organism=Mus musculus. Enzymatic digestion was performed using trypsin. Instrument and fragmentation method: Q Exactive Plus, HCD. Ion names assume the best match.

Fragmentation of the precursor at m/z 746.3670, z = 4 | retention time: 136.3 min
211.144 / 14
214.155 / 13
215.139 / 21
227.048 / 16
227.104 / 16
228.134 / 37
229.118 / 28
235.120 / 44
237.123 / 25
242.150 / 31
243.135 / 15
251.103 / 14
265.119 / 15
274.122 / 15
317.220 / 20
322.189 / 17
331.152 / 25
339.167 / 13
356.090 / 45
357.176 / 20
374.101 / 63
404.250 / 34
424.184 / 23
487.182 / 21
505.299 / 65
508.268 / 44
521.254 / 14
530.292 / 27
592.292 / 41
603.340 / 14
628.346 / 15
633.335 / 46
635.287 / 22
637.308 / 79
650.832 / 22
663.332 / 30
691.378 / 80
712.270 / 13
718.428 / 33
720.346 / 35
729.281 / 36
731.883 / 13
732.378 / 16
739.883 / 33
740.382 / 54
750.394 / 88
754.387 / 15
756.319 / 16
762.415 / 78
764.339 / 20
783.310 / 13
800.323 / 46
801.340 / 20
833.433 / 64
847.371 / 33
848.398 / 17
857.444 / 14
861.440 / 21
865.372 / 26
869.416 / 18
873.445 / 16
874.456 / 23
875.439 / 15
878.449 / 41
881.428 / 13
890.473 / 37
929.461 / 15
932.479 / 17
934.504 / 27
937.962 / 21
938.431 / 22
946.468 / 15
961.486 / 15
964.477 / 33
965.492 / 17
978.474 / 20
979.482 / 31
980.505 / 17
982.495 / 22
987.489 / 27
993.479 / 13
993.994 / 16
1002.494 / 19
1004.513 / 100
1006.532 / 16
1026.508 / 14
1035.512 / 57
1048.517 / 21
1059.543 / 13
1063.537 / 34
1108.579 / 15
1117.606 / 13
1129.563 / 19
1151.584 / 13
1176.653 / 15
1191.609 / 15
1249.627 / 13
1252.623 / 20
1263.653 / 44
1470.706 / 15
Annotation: 322.189 is y2 +FR | 508.268 is y3 +W | 637.308 is y4 +E | 750.394 is y5 +I | 878.449 is y6 +Q | 979.482 is y7 +T | 1470.706 is y11 | 946.468 is y14(2+) +LNH[+57.0215] | 1059.543 is y16(2+) +IL | 740.382 is y17(3+) +T | 235.120 is b2 +HP | 635.287 is b6 | 764.339 is b7 +E | 865.372 is b8 +T | 978.474 is b9 +I | 937.962 is b16(2+) | 1002.494 is b17(2+) +E | 732.378 is y5-H2O | 861.440 is y6-NH3 | 961.486 is y7-H2O | 993.994 is y15-H2O(2+) | 331.152 is b3-H2O | 847.371 is b8-H2O | 424.184 is b8-H2O(2+) | 650.832 is b12-H2O(2+) | 929.461 is b16-NH3(2+) | 993.479 is b17-H2O(2+)
Suggested sequence: HPNGTQETILLNH[+57.0215]TFNETQIEWFR (0.70) / none of these (0.30)